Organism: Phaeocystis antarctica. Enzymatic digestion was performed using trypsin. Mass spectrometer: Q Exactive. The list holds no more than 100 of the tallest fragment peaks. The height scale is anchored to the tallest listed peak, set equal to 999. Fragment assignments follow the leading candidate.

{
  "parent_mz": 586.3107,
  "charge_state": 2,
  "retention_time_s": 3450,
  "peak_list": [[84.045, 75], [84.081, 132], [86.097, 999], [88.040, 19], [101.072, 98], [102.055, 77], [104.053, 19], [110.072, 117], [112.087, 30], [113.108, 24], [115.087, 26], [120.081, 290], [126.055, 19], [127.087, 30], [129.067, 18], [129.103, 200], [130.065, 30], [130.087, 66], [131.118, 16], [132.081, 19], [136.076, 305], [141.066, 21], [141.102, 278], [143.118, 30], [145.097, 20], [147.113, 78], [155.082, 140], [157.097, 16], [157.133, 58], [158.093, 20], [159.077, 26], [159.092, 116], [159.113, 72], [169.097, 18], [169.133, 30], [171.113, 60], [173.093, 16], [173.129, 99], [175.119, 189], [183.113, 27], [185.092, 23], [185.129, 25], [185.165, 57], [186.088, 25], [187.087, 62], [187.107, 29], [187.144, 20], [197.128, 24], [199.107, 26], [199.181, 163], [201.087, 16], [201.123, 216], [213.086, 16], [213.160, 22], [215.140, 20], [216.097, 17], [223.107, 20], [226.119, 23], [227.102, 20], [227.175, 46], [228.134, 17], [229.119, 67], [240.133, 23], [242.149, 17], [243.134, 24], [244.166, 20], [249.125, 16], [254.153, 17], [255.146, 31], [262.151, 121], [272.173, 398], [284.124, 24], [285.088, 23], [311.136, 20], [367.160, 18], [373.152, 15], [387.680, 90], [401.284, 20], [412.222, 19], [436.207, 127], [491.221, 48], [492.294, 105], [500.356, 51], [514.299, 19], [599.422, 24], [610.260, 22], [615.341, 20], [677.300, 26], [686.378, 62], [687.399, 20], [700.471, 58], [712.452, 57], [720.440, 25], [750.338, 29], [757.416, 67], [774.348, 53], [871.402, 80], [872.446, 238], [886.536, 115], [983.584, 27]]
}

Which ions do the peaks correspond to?
| m/z | ion |
|---|---|
| 175.119 | y1 +R |
| 272.173 | y2 +P |
| 514.299 | y4 +LE |
| 615.341 | y5 +T |
| 686.378 | y6 +A |
| 757.416 | y7 +A |
| 872.446 | y8 +D |
| 158.093 | y1-NH3 |
| 255.146 | y2-NH3 |
| 373.152 | int WDA |
| 84.045 | imm(E-H2O) |
| 86.097 | imm(L/I) |
| 88.040 | imm(D) |
| 102.055 | imm(E) |
| 112.087 | imm(R-NH3) |
| 159.092 | imm(W) |

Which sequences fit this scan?
1) LWDAATLEPR (confident)